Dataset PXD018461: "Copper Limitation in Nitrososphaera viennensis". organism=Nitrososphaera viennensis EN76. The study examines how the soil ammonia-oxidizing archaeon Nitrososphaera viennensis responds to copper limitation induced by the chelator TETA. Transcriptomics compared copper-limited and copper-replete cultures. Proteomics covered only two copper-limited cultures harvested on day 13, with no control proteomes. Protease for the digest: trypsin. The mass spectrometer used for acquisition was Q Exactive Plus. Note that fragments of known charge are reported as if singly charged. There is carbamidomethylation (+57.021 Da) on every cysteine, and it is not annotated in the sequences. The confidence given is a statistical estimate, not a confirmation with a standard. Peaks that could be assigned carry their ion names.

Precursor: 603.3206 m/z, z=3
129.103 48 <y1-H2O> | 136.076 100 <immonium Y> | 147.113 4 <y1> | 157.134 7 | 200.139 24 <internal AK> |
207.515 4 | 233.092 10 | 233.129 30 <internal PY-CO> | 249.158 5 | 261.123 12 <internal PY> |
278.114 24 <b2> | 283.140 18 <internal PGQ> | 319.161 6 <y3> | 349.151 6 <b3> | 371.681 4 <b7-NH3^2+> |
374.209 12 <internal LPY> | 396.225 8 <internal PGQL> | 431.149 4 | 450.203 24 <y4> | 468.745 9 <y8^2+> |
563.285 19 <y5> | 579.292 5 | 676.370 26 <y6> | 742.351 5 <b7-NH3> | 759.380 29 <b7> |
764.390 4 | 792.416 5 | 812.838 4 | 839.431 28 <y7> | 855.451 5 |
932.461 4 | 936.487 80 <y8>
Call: YNAKPGQLPYILMGDK - confident, 99%
Explained intensity: 90% | Bonds covered: 10 of 15 | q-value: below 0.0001 | Source protein: DNA-directed RNA polymerase subunit Rpo5 (rpoH, A0A060HJY2) | Residues: 33-48 | Order taken from the database: Y1-N2, K4-Q7, G14-D15